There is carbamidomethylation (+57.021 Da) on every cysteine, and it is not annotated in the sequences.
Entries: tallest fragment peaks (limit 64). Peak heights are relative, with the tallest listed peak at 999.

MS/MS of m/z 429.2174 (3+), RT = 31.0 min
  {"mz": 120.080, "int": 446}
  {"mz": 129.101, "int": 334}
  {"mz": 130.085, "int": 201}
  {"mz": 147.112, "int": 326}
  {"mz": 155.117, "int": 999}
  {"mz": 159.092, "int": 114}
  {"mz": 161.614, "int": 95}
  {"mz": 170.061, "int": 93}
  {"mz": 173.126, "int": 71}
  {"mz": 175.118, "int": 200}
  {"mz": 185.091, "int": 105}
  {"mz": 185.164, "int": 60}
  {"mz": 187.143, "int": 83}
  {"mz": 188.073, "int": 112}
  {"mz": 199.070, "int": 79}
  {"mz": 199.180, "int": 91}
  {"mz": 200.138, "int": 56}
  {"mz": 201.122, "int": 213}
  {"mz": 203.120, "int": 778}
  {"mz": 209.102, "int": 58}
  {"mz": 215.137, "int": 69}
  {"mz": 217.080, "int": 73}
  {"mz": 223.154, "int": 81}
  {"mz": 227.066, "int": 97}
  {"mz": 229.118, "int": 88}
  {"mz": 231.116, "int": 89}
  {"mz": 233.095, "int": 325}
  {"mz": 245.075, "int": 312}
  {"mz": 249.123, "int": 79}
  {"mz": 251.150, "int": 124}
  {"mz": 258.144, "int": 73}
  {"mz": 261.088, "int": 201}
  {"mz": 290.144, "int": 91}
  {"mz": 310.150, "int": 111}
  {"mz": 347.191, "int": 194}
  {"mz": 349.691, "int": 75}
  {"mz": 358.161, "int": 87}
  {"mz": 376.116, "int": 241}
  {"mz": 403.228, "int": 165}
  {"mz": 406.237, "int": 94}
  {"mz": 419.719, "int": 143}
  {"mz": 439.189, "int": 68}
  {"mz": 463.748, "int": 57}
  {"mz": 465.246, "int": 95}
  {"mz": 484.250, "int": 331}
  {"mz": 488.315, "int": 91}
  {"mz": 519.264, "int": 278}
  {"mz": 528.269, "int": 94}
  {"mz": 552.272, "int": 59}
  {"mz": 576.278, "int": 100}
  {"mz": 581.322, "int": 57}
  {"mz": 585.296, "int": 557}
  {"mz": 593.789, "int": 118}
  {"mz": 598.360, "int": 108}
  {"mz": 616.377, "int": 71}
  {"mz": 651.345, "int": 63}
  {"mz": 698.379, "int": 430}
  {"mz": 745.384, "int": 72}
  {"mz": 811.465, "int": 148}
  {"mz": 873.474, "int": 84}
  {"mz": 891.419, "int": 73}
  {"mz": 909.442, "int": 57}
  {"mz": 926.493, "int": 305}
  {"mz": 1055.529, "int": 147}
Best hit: VMEDLLTHAEK [90%]
Calculated monoisotopic mass: 1284.6384 Da; Error: -6.2 ppm; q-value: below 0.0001; From protein: Pre-mRNA-splicing factor SPF27 (bcas-2, Q22417); Taxon: Caenorhabditis elegans; Neutral mass: 1284.630 Da
Assignments:
147.11 y(1)
347.19 y(3)
484.25 y(4)
585.30 y(5)
698.38 y(6)
349.69 y(6) 2+
811.47 y(7)
406.24 y(7) 2+
926.49 y(8)
463.75 y(8) 2+
1055.53 y(9)
528.27 y(9) 2+
593.79 y(10) 2+
231.12 b(2)
129.10 y(1)-H2O
130.09 y(1)-NH3
258.14 y(2)-H2O
519.26 y(9)-H2O 2+
203.12 a(2)
310.15 int THA
358.16 int EDL
376.12 int MED
439.19 int THAE

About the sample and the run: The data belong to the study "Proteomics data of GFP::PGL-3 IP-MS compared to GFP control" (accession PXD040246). organism=Caenorhabditis elegans. Sample details: material: embryos; treatment: heat stress (26 °C); extract: GFP-Trap immunoprecipitation. The protein sample was treated with trypsin for digestion. The peptide ions were fragmented by HCD; the mass spectrometer was Orbitrap Exploris 480.